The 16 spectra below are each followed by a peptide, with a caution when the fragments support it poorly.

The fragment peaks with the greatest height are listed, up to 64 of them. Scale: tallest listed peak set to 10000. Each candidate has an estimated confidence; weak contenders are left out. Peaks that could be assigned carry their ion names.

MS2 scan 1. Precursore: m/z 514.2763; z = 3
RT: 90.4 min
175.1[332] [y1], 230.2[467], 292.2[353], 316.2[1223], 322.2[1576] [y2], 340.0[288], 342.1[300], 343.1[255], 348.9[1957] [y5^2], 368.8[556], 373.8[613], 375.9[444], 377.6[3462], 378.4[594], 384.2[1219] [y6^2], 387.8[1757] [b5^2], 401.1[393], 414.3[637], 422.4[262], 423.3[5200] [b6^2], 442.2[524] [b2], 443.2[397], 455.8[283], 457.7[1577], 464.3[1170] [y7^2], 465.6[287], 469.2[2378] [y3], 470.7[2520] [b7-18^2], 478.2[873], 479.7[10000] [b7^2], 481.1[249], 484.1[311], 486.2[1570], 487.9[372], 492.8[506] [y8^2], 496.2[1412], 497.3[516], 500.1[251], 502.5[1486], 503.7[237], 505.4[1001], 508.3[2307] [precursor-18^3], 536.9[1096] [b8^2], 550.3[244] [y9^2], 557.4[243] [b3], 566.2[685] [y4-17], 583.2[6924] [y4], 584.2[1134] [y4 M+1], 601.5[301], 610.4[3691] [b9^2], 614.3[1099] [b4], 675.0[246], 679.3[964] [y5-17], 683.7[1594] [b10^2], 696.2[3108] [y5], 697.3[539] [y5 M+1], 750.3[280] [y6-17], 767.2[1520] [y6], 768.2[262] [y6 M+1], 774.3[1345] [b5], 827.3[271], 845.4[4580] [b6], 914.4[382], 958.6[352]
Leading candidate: (tmt)-LVN(deam)GC(cam)ALNFFR (0.98)
Monoisotopic mass: 1539.8071 Da
Matched intensity: 73%
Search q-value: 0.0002
Protein: NADH dehydrogenase [ubiquinone] 1 alpha subcomplex subunit 8 (Ndufa8, Q9DCJ5)

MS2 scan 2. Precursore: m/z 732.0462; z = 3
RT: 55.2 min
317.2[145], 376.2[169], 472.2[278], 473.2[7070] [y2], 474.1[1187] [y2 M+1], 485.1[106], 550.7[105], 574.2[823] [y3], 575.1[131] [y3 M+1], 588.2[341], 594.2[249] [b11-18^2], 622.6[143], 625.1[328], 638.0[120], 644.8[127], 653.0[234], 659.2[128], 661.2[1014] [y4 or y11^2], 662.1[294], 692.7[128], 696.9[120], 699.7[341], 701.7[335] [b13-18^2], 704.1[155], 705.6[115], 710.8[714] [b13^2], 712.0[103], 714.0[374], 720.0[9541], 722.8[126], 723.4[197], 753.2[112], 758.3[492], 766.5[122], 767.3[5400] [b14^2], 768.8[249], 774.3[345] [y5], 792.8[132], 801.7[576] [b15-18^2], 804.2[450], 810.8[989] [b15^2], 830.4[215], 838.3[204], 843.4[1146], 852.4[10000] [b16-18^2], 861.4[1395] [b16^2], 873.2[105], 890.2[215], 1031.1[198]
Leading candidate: (tmt)-SPADSAN(deam)GTSSSQLSTPK(tmt) (0.95)
Monoisotopic mass: 2193.1167 Da
Matched intensity: 64%
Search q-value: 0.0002
Protein: Doublecortin long transcript variant (DCX, A0A8K1Z7Y0)

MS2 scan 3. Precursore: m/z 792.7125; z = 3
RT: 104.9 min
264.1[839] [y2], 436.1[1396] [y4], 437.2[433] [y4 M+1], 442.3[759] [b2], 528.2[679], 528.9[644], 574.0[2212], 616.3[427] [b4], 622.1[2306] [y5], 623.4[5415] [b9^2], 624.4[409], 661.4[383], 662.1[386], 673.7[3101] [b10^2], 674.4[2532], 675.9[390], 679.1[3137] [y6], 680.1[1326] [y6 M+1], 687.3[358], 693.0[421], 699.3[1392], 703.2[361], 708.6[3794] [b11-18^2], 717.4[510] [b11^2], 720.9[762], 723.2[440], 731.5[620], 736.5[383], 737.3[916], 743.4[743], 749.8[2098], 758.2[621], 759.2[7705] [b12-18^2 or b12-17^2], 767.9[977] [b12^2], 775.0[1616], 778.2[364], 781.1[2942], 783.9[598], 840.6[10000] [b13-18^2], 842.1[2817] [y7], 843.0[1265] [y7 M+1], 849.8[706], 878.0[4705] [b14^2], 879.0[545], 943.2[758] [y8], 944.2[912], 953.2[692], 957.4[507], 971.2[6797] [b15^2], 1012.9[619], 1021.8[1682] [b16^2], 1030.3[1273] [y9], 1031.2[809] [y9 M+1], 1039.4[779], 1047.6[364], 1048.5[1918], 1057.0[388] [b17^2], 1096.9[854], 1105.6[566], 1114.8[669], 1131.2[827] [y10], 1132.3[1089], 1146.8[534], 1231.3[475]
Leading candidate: (tmt)-LVSSPC(cam)C(cam)IVTSTYGWTANM (0.90)
Monoisotopic mass: 2375.1163 Da
Matched intensity: 65%
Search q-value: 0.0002
Protein: Heat shock protein HSP 90-beta (Hsp90ab1, P11499)

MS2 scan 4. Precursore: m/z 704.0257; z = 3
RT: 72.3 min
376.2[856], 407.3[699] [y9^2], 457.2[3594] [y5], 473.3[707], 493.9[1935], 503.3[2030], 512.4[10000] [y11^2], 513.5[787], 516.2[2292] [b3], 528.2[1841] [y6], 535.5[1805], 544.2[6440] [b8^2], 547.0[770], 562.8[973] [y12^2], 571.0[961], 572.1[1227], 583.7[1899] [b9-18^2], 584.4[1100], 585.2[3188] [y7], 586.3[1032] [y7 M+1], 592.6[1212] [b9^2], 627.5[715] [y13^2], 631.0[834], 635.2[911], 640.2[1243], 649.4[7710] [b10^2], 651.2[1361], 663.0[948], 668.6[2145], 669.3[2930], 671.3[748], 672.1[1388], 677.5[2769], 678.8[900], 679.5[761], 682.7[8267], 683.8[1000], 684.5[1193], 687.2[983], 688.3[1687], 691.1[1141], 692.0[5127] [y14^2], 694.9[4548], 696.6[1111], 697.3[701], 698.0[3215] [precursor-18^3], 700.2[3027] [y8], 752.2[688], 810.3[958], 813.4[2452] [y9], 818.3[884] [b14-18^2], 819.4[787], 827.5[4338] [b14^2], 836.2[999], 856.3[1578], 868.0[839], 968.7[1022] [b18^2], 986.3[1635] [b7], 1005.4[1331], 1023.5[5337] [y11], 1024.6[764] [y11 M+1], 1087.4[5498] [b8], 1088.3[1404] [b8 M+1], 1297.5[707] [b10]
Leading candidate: (tmt)-TGQPDEETPLLN(deam)GAGPGAR (0.95)
Monoisotopic mass: 2109.0541 Da
Matched intensity: 57%
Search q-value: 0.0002
Protein: H(+)/Cl(-) exchange transporter 7 (Clcn7, O70496)

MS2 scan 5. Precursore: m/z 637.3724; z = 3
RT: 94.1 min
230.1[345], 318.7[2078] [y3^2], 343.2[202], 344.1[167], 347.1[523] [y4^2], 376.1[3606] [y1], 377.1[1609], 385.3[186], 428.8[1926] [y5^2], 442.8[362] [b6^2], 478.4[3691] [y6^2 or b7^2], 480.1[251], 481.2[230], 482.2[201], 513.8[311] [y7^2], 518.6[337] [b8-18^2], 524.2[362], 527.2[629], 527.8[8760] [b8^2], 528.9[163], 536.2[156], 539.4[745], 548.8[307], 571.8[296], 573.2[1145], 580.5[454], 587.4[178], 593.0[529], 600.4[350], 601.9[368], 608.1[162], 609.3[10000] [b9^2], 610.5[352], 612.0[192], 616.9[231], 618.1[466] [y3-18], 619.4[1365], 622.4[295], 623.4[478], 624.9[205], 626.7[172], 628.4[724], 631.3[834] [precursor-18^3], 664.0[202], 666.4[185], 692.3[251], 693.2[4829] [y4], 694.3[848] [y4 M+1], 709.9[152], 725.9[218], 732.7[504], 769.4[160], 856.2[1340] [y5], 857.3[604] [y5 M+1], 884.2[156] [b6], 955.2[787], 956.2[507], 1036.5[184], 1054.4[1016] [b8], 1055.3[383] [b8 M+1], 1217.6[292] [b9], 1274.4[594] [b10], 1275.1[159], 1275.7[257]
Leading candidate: (tmt)-VVELVDAVYGPYK(tmt) (0.99)
Monoisotopic mass: 1909.0966 Da
Matched intensity: 72%
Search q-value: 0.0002
Protein: Conserved oligomeric Golgi complex subunit 7 (Cog7, Q3UM29)

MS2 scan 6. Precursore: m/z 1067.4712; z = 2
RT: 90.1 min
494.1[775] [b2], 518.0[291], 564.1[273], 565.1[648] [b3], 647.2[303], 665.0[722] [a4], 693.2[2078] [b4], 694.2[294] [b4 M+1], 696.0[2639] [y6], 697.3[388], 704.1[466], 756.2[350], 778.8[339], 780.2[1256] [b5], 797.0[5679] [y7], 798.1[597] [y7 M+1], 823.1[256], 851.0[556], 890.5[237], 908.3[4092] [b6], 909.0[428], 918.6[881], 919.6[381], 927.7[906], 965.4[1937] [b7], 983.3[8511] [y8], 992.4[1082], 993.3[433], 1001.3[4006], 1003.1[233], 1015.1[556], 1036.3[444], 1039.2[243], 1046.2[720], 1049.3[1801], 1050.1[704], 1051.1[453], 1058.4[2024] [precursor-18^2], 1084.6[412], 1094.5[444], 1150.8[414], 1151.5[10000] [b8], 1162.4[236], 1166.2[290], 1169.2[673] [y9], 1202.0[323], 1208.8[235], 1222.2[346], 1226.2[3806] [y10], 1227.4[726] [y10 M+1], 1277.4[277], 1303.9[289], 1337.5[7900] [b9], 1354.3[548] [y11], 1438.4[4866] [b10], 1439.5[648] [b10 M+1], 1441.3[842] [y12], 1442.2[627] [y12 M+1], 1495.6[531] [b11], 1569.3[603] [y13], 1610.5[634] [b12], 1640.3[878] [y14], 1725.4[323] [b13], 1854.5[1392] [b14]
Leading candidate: (tmt)-TYAQSQGWWTGDDEFN (0.99)
Monoisotopic mass: 2132.9279 Da
Matched intensity: 77%
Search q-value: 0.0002
Protein: Secernin-1 (Scrn1, Q9CZC8)

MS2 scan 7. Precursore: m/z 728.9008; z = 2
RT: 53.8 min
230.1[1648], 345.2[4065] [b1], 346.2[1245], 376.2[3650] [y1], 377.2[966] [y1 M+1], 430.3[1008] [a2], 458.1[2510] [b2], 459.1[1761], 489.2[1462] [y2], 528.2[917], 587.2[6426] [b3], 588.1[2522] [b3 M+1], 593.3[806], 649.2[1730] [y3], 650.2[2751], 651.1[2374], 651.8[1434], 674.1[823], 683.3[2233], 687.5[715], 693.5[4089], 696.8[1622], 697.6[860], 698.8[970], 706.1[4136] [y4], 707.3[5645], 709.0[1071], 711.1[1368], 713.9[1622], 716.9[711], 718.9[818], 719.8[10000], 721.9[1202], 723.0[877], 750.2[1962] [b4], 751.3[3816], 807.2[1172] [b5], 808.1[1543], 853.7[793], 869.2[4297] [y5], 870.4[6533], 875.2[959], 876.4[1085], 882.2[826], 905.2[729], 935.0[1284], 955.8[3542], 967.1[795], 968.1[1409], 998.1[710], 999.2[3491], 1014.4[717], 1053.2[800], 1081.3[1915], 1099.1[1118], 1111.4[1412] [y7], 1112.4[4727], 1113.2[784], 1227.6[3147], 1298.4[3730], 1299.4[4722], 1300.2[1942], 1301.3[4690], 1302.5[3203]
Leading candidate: (tmt)-DLEYGC(cam)LK(tmt) picked at isotope +1 (0.99)
Monoisotopic mass: 1454.7845 Da
Matched intensity: 26%
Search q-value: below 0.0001
Protein: Endoribonuclease Dicer (Dicer1, Q8R418)

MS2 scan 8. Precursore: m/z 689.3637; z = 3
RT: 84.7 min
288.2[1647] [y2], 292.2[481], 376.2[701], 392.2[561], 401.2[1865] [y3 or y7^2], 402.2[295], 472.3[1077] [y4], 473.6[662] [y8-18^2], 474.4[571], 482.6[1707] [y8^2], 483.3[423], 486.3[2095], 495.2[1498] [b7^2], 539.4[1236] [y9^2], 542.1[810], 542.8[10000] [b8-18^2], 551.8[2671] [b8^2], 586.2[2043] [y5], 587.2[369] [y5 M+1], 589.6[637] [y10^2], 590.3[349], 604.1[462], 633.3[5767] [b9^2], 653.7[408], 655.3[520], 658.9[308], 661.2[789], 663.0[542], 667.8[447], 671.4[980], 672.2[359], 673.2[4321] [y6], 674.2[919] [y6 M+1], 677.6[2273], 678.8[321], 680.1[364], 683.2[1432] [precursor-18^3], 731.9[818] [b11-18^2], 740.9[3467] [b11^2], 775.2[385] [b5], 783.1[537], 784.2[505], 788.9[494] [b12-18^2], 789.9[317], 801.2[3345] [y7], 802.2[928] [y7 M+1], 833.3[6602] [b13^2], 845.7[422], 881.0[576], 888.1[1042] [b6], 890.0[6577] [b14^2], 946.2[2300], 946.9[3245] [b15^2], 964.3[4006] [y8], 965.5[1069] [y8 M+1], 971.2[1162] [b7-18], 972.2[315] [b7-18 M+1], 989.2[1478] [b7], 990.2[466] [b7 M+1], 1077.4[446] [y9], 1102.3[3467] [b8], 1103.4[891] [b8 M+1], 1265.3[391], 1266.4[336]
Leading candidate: (tmt)-FEDGD(-h2o)LTLYQSNAILR (0.40); or (tmt)-FED(-h2o)GDLTLYQSNAILR (0.25); or (tmt)-FE(-h2o)DGDLTLYQSNAILR (0.25); or other (0.10)

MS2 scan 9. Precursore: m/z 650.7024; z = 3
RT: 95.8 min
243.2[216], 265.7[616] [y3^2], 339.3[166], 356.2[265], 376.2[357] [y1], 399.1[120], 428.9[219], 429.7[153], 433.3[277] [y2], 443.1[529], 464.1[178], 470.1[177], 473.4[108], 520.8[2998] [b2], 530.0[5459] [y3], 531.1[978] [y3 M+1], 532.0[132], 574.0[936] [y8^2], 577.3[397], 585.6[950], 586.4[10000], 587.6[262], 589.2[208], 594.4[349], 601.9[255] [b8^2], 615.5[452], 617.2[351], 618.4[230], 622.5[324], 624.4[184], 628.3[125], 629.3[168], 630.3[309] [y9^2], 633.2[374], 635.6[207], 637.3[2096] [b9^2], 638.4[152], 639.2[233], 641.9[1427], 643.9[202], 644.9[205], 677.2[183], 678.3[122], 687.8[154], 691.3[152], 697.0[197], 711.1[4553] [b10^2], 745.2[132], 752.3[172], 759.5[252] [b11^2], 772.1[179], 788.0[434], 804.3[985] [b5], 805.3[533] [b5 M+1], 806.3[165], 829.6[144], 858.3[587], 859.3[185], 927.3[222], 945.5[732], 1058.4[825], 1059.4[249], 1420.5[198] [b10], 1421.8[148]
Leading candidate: (tmt)-QYGIIPWN(deam)AFPGK(tmt) (0.95)
Monoisotopic mass: 1949.0817 Da
Matched intensity: 46%
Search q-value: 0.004
Protein: Neuronal membrane glycoprotein M6-b (Gpm6b, P35803)

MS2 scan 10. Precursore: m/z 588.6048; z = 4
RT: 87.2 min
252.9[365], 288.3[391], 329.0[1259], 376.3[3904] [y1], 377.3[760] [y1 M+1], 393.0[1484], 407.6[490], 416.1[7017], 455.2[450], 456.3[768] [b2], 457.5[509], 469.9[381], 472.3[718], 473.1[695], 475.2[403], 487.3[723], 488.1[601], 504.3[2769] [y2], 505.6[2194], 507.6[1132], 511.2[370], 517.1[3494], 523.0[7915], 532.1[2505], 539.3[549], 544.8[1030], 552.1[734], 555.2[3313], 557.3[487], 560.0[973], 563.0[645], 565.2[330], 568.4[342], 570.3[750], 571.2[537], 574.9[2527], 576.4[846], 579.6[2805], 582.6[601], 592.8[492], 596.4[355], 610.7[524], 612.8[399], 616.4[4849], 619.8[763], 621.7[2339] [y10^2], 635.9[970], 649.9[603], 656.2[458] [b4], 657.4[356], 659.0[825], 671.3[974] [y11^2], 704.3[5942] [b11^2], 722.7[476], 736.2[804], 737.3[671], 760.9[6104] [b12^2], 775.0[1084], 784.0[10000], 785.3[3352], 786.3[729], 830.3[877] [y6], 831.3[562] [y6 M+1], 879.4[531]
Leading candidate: (tmt)-LLEAQPQVANLLPSAAQK(tmt) picked at isotope +2 (0.95)
Monoisotopic mass: 2348.3833 Da
Matched intensity: 25%
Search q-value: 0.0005
Protein: EH domain-binding protein 1 (Ehbp1, Q69ZW3)

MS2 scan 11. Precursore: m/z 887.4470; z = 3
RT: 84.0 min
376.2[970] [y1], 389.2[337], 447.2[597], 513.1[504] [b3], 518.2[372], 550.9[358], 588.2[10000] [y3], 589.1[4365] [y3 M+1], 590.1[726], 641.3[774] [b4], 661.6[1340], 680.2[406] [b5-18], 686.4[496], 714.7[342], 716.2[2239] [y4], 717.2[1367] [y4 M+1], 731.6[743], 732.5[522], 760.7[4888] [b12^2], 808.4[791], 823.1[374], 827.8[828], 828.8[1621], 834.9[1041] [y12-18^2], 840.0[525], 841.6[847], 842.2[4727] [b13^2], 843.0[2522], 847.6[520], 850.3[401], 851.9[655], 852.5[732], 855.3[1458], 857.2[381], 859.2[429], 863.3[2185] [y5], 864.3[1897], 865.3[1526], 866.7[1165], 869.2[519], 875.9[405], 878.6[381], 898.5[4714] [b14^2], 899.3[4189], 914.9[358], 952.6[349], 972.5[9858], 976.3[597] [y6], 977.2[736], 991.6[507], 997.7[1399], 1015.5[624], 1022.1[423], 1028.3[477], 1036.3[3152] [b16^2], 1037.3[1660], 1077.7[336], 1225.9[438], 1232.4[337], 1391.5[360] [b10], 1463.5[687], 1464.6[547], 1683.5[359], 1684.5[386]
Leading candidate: (tmt)-GILQGC(cam)NQMC(cam)AGYLFQPDK(tmt) picked at isotope +2 (0.65); or (tmt)-GILQGC(cam)N(deam)QMC(cam)AGYLFQPDK(tmt) picked at isotope +1 (0.25)
Protein: Glutamate decarboxylase 1 (Gad1, P48318)

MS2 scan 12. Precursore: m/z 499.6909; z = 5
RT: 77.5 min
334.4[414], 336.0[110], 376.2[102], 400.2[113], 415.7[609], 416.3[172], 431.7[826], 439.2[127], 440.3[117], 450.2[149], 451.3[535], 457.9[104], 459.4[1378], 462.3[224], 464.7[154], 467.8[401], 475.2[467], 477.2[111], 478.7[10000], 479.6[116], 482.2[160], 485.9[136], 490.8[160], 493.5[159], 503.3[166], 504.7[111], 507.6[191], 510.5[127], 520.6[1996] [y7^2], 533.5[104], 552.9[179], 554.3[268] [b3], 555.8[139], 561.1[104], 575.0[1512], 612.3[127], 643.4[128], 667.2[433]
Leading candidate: (tmt)-IPNIYAIGDVVAGPM(cam)LAHK(tmt) (0.20); or (tmt)-IPNIYAIGDVVAGPMLAH(cam)K(tmt) (0.20); or other (0.60)

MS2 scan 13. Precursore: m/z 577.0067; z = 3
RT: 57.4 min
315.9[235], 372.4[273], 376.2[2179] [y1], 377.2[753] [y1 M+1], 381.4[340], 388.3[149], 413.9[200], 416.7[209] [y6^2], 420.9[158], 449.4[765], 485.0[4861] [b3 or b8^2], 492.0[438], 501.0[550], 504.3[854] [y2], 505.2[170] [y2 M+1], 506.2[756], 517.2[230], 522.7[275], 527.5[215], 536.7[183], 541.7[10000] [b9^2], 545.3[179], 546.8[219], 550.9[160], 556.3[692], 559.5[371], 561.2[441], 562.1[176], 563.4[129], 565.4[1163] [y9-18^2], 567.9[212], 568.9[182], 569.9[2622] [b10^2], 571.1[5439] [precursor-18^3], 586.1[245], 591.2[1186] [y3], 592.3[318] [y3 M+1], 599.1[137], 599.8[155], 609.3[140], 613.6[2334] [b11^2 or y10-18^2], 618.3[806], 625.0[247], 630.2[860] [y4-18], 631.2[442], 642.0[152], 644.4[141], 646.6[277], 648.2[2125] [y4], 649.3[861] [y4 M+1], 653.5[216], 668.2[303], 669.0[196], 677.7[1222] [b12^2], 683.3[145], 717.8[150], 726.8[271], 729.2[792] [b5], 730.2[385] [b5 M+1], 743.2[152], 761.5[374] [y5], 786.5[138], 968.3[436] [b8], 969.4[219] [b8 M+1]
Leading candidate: (tmt)-SAPPFPAAIGSQK(tmt) (0.99)
Monoisotopic mass: 1727.9976 Da
Matched intensity: 77%
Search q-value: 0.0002
Protein: PH and SEC7 domain-containing protein 3 (Psd3, Q2PFD7)

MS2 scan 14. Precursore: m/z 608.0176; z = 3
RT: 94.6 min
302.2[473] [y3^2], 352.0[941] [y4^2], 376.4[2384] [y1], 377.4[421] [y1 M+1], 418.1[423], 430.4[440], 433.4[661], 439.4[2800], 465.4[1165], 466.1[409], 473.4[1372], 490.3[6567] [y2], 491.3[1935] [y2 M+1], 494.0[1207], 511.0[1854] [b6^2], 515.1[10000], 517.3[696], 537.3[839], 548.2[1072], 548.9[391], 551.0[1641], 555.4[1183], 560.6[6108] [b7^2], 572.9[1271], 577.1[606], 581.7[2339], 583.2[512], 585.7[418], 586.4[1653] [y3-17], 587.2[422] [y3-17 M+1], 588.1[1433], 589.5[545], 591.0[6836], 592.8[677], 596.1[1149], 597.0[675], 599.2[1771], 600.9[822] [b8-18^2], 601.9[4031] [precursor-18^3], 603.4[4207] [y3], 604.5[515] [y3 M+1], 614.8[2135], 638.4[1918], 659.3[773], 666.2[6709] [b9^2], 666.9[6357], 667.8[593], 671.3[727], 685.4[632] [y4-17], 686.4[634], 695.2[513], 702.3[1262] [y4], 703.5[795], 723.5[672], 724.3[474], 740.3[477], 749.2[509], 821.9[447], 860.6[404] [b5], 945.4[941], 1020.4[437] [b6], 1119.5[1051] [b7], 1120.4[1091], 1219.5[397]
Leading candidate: (tmt)-QPIEYC(cam)VVINK(tmt) picked at isotope +1 (0.99)
Monoisotopic mass: 1820.0272 Da
Matched intensity: 41%
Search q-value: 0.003
Protein: Protein NDNF (Ndnf, Q8C119)

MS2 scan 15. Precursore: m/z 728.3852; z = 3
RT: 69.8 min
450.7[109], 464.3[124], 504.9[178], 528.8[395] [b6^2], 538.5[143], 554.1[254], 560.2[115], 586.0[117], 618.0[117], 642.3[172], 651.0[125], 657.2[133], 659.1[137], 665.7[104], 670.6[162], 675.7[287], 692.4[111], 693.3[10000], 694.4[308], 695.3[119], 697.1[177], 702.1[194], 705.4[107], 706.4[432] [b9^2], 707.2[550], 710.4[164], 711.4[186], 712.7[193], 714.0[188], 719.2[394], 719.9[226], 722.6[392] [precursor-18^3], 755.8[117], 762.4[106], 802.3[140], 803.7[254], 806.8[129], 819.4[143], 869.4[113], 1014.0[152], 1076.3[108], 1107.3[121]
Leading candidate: (tmt)-QTW(diox)IHEINQILENQR (0.35); or other (0.65)

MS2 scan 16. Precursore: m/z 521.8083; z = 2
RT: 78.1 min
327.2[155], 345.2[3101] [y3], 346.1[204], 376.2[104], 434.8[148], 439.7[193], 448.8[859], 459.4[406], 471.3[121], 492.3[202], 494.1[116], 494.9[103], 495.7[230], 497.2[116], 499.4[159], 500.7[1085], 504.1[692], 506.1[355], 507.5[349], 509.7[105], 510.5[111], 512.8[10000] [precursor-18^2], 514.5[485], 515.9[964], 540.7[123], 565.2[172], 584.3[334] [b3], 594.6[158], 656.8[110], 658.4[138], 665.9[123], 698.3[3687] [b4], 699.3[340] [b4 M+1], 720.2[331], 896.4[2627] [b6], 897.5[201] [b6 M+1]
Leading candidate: (tmt)-LQLNPTQ (0.85); or other (0.15)
Monoisotopic mass: 1041.6021 Da
Matched intensity: 71%
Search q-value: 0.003
Protein: Microtubule-associated protein 1 light chain 3 alpha (Map1lc3a, Q91VR7)

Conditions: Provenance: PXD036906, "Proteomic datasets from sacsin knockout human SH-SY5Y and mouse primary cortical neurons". organism=Mus musculus. Protease for the digest: trypsin. Spectra were acquired by CID fragmentation. MS2 resolution: low (0.5 m/z tolerance).